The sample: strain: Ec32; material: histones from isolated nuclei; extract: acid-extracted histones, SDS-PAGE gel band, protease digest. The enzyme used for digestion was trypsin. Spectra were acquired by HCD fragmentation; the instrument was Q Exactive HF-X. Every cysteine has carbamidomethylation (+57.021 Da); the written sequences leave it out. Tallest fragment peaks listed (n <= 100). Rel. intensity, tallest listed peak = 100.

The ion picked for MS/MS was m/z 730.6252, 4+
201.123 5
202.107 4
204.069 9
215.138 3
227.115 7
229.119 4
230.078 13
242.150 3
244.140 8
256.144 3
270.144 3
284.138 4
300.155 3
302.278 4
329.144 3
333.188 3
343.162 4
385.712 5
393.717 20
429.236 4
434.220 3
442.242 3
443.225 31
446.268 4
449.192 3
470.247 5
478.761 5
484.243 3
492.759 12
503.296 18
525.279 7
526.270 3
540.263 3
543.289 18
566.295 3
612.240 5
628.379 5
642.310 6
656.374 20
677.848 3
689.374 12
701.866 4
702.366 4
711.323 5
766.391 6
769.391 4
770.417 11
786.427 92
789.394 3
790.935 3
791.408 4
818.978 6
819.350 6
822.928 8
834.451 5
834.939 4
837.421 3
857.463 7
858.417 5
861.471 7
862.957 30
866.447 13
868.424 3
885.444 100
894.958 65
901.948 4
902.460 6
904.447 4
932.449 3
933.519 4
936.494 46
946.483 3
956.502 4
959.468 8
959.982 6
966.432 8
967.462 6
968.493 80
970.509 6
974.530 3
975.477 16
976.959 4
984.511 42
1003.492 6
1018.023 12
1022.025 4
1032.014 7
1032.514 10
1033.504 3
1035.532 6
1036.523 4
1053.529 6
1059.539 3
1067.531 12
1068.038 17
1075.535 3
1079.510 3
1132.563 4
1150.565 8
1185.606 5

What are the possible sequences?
{"SRPTTINDVFGSIEREM(+15.99)LAPWGLASR": "99%"}

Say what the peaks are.
SI internal at 201.123, TI internal at 215.138, b2-NH3 at 227.115, ND internal at 230.078, GLA internal at 242.150, b2 at 244.140, PW-CO internal at 256.144, PW internal at 284.138, PTT internal at 300.155, NDV internal at 329.144, y3 at 333.188, IND internal at 343.162, b7 2+ at 385.712, y7 2+ at 393.717, y8 2+ at 429.236, b8-H2O 2+ at 434.220, b4 at 442.242, b8 2+ at 443.225, y4 at 446.268, b9-NH3 2+ at 484.243, b9 2+ at 492.759, y5 at 503.296, b5-H2O at 525.279, b5 at 543.289, b10 2+ at 566.295, a6 at 628.379, PTTIND internal at 642.310, b6 at 656.374, y6 at 689.374, y12 2+ at 701.866, y12 2+ isotope at 702.366, y13 2+ at 766.391, b7 at 770.417, y7 at 786.427, y14-CH4SO 2+ at 790.935, y14 2+ at 822.928, y15-CH4SO 2+ at 834.451, y8 at 857.463, y16-CH4SO 2+ at 862.957, y15 2+ at 866.447, b8-NH3 at 868.424, b8 at 885.444, y16 2+ at 894.958, b16 2+ at 901.948, y17-CH4SO 2+ at 936.494, y17-NH3 2+ at 959.982, y17 2+ at 968.493, b17 2+ at 975.477, b9 at 984.511, y18 2+ at 1018.023, b18 2+ at 1032.014, b18 2+ isotope at 1032.514, b19 2+ at 1067.531, b19 2+ isotope at 1068.038, y19 2+ at 1075.535, y20 2+ at 1132.563

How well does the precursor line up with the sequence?
Against the calculated m/z of 730.6250, the error is +0.3 ppm.

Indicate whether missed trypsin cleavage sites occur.
missed=1; after R15.